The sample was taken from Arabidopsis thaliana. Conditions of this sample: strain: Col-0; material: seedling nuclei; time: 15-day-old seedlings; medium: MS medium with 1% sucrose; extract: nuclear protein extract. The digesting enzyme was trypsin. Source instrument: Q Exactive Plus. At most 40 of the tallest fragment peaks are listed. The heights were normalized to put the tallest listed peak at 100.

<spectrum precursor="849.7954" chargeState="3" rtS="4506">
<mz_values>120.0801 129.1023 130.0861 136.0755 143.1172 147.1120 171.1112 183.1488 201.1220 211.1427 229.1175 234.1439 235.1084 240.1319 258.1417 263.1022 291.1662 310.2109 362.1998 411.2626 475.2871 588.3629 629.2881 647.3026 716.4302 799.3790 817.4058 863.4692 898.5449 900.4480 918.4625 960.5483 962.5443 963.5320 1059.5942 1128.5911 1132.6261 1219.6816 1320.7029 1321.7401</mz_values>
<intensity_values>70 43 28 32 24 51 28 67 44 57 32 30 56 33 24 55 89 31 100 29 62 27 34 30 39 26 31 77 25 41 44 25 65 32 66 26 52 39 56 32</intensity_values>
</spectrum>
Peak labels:
  147.1120 y1+ +K
  234.1439 y2+ +S
  291.1662 y3+ +G
  362.1998 y4+ +A
  475.2871 y5+ +L
  588.3629 y6+ +L
  716.4302 y7+ +Q
  863.4692 y8+ +M(ox)
  962.5443 y9+ +V
  1132.6261 y11+ +GL
  1219.6816 y12+ +S
  1320.7029 y13+ +T
  258.1417 b3+ +GTV
  647.3026 b6+ +M(ox)EL
  817.4058 b8+ +GI
  918.4625 b9+ +T
  1128.5911 b11+ +PI
  129.1023 y1-H2O+
  130.0861 y1-NH3+
  240.1319 b3-H2O+
  629.2881 b6-H2O+
  900.4480 b9-H2O+
  143.1172 internal-LG-CO
  171.1112 internal-LG
  183.1488 internal-PI-CO
  201.1220 internal-TV
  211.1427 internal-PI
  310.2109 internal-PIV
Suggested sequence: GTVM(ox)ELGITPIVTSGLVM(ox)QLLAGSK, 99%
Molecular formula: C111H195N27O36S2
Monoisotopic mass: 2546.3699 Da
Precursor error: -2.2 ppm
Backbone bonds with an ion: 17 of 24
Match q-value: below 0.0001
Neutral mass: 2546.364 Da
Residues the ladder does not order: G1-V3, M4-L6, G7-I8, P10-I11, G15-L16